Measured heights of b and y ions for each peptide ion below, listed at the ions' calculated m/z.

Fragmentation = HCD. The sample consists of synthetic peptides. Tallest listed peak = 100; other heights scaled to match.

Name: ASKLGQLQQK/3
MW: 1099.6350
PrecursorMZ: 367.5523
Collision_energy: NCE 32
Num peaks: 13
147.113 41 y1
159.076 16 b2
275.171 42 y2
287.171 7 b3
400.255 12 b4
403.230 18 y3
457.277 5 b5
471.790 14 y8²⁺
516.314 53 y4
585.336 18 b6
644.373 4 y5
701.394 100 y6
814.478 92 y7

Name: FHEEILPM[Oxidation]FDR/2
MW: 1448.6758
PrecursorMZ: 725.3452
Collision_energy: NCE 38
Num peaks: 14
175.119 42 y1
285.135 100 b2
290.146 2 y2
414.177 27 b3
437.214 5 y3
543.220 12 b4
651.811 3 y10²⁺
656.304 4 b5
681.302 8 y5
769.388 2 b6
794.387 4 y6
907.471 3 y7
1036.513 5 y8
1165.556 5 y9

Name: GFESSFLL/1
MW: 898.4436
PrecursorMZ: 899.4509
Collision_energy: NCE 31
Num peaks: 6
205.097 100 b2
245.186 31 y2
334.140 63 b3
421.172 27 b4
508.204 20 b5
655.272 19 b6

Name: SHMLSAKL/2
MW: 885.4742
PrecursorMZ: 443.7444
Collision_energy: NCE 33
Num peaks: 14
132.102 10 y1
225.098 100 b2
260.197 20 y2
314.150 5 b6²⁺
331.234 6 y3
356.139 57 b3
378.197 2 b7²⁺
400.228 8 y7²⁺
418.266 11 y4
469.223 16 b4
531.350 7 y5
556.255 9 b5
627.292 7 b6
662.391 13 y6

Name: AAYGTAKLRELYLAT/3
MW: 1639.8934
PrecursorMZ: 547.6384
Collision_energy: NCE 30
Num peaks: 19
120.066 100 y1
143.081 23 b2
191.103 27 y2
306.145 9 b3
363.166 7 b4
464.214 6 b5
531.291 6 b10²⁺
535.251 4 b6
580.334 4 y5
587.833 17 b11²⁺
668.385 4 y12²⁺
669.364 47 b12²⁺
725.906 32 b13²⁺
749.917 7 y13²⁺
761.425 12 b14²⁺
776.430 2 b8
785.435 2 y14²⁺
1174.658 2 b11
1337.721 3 b12

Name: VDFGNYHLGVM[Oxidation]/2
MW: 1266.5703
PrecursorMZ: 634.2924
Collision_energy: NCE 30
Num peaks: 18
166.053 97 y1
215.103 80 b2
265.122 13 y2
322.143 10 y3
362.171 4 b3
435.227 23 y4
527.245 38 y9²⁺
533.235 4 b5
572.286 30 y5
735.349 33 y6
833.358 8 b7
849.392 29 y7
906.414 100 y8
946.442 5 b8
1003.463 26 b9
1053.482 57 y9
1102.532 11 b10
1168.509 44 y10

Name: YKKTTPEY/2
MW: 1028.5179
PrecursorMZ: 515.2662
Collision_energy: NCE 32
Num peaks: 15
182.081 95 y1
292.166 26 b2
311.124 8 y2
360.208 9 b6²⁺
408.177 100 y3
420.261 15 b3
424.729 29 b7²⁺
433.735 6 y7²⁺
509.224 20 y4
521.308 7 b4
622.356 41 b5
719.409 5 b6
738.367 35 y6
848.451 41 b7
866.462 3 y7

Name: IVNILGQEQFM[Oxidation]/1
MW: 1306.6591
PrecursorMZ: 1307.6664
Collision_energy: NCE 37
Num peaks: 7
166.053 21 y1
213.160 25 b2
313.122 27 y2
327.203 100 b3
440.287 19 b4
441.180 2 y3
553.371 2 b5